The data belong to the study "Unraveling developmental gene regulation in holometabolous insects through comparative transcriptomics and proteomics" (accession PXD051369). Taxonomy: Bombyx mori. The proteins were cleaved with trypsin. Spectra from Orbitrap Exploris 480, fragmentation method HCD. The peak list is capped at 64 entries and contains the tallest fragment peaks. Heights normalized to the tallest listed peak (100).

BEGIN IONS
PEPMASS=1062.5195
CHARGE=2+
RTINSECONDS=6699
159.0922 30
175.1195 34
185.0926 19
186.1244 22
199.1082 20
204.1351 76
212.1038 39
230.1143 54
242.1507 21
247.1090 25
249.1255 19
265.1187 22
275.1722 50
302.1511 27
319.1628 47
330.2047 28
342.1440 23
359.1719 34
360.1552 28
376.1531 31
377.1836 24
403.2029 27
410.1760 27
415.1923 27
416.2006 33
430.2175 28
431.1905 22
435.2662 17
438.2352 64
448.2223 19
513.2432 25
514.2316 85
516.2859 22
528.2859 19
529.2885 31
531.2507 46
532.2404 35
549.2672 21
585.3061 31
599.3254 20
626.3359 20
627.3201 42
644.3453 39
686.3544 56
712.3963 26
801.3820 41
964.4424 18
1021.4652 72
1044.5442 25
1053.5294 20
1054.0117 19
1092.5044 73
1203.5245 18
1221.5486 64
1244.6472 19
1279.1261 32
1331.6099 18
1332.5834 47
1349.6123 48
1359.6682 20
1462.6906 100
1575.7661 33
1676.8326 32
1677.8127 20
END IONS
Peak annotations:
- 204.1351: y2
- 275.1722: y3
- 438.2352: y4
- 585.3061: y5
- 686.3544: y6
- 801.3820: y7
- 964.4424: y8
- 1021.4652: y9
- 1092.5044: y10
- 1221.5486: y11
- 1349.6123: y12
- 1462.6906: y13
- 1575.7661: y14
- 1676.8326: y15
- 230.1143: b2
- 377.1836: b3
- 448.2223: b4
- 549.2672: b5
- 186.1244: y2-H2O
- 1332.5834: y12-NH3
- 212.1038: b2-H2O
- 359.1719: b3-H2O
- 360.1552: b3-NH3
- 431.1905: b4-NH3
- 532.2404: b5-NH3
- 644.3453: b6-H2O
- 1054.0117: precursor-NH3++
- 242.1507: internal LQ
- 249.1255: internal TF
Rank 1: QTFATILQEAGYDTFYAGK
Chance of being right: 99%
Elemental formula: C98H142N22O31
Calculated monoisotopic mass: 2123.0211 Da
Mass error: +1.6 ppm
Organism: Bombyx mori
Measured neutral mass: 2123.024 Da
Order not fixed by the main ion series: Q1-T2, G18-K19